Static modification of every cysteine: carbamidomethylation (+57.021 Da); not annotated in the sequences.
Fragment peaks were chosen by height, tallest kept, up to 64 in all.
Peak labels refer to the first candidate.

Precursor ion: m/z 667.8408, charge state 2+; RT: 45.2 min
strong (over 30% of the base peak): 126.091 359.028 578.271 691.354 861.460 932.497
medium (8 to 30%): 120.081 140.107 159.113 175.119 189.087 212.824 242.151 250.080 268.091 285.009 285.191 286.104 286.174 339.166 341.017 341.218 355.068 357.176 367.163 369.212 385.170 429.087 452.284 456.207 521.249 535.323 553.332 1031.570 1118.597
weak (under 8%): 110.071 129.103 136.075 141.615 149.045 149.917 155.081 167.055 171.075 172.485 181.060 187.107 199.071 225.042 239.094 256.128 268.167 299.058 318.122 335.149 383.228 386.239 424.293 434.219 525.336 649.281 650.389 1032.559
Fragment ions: 175.119 [y1 +R] | 335.149 [y2 +C] | 434.219 [y3 +V] | 521.249 [y4 +S] | 578.271 [y5 +G] | 691.354 [y6 +L] | 861.460 [y7 +K(+42.01)] | 932.497 [y8 +A] | 1031.570 [y9 +V] | 1118.597 [y10 +S] | 318.122 [y2-NH3] | 199.071 [b2-H2O] | 286.104 [b3-H2O] | 385.170 [b4-H2O] | 456.207 [b5-H2O] | 189.087 [a2] | 159.113 [int. SV-CO] | 187.107 [int. SV] | 242.151 [int. AK(+42.01)] | 341.218 [int. VAK(+42.01)] | 126.091 [imm. K(ac)-NH3]
First choice: ESSVAK(+42.01)LGSVCR
Chance of being right: 99%
Modified residues: acetylation on K6 | Formula: C54H95N17O20S | Monoisotopic mass: 1333.6660 Da | Precursor mass error: +0.8 ppm | Intensity explained: 53% | Backbone bonds with an ion: 10 of 11 | Source protein: MOB-like protein phocein (Mob4, Q6PEB6) | Protein's organism: Mus musculus | Precursor neutral mass: 1333.667 Da

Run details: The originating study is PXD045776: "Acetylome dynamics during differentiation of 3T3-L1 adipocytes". Origin (species): Mus musculus. Sample conditions: strain: 3T3-L1; material: differentiating adipocyte cells; extract: acetyl-lysine peptide immunoaffinity enrichment. Proteins were cut into peptides with trypsin. Instrument | Q Exactive HF.